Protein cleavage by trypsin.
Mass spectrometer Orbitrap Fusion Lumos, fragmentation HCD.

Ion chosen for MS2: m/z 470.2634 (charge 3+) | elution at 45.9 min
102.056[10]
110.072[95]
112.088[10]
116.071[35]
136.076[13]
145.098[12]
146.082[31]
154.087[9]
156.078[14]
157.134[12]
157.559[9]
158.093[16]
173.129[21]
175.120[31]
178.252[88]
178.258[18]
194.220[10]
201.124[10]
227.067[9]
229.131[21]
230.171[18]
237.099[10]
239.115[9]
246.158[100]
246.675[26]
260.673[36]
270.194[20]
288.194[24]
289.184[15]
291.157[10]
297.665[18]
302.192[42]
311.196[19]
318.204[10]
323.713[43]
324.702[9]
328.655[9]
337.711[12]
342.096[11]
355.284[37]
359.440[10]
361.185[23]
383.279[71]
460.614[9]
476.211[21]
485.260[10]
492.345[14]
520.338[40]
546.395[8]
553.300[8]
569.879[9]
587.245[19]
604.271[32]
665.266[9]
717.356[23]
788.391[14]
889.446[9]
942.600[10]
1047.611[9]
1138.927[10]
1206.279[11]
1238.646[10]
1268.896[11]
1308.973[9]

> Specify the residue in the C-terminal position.
Arginine [R].

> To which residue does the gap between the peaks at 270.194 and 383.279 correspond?
That is a gap of 113.085, so it matches leucine or isoleucine (L/I) (residue mass 113.084).

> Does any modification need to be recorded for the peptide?
No, none to report.

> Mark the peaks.
y1: 175.120
y2: 246.158
y3: 361.185
y4: 476.211
y5: 604.271
y6: 717.356
y7: 788.391
y8: 889.446
b2: 270.194
b3: 383.279
b4: 520.338
b4^2: 260.673
b5^2: 311.196
y1-17: 158.093
y2-17: 229.131
y5-17: 587.245
b5-18^2: 302.192
b6-18^2: 337.711
a3: 355.284
a4: 492.345
internal HT: 239.115
H immonium: 110.072
R-17 immonium: 112.088

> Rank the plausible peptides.
RIIHTALQDDAR (confident)

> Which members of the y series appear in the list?
y1, y2, y3, y4, y5, y6, y7 and y8.